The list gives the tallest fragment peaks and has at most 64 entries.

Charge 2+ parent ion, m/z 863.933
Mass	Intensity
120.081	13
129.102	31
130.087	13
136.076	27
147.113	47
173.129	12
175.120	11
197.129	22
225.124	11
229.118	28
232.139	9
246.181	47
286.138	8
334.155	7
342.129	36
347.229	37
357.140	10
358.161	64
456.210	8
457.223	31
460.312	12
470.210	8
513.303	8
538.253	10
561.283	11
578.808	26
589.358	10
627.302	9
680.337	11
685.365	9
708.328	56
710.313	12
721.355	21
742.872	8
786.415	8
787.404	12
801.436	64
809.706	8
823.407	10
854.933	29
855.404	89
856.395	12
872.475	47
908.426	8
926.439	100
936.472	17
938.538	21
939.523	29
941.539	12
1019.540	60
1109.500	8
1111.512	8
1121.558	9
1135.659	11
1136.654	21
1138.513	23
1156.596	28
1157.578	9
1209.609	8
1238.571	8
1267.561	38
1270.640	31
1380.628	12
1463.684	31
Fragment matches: 147.113 -> y(1), 246.181 -> y(2), 347.229 -> y(3), 460.312 -> y(4), 589.358 -> y(5), 801.436 -> y(7), 872.475 -> y(8), 1019.540 -> y(9), 1156.596 -> y(10), 578.808 -> y(10)++, 1270.640 -> y(11), 685.365 -> y(12)++, 742.872 -> y(13)++, 358.161 -> b(3), 457.223 -> b(4), 708.328 -> b(6), 855.404 -> b(7), 926.439 -> b(8), 1138.513 -> b(10), 1267.561 -> b(11), 1380.628 -> b(12), 129.102 -> y(1)-H2O, 130.087 -> y(1)-NH3, 627.302 -> y(11)-NH3++, 225.124 -> b(2)-H2O, 908.426 -> b(8)-H2O, 1463.684 -> b(13)-H2O, 680.337 -> a(6), 854.933 -> precursor-H2O++, 229.118 -> internal LD, 342.129 -> internal PDE, 120.081 -> imm. F
Best hit: [Acetyl]-SLDVNHFAPDELTVK [99%]
Modifications: acetylation on the N-terminus
Molecular formula: C77H119N19O26
Explained intensity: 73%
Organism: Homo sapiens
Measured neutral mass: 1725.851 Da

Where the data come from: Organism of origin: Homo sapiens. Conditions of this sample: run type: fraction series; strain: Hep3B; material: cells; health: hepatocellular carcinoma; method: Q Exactive, data-dependent LC-MS/MS; fraction: fraction 4. The fragmentation method was HCD.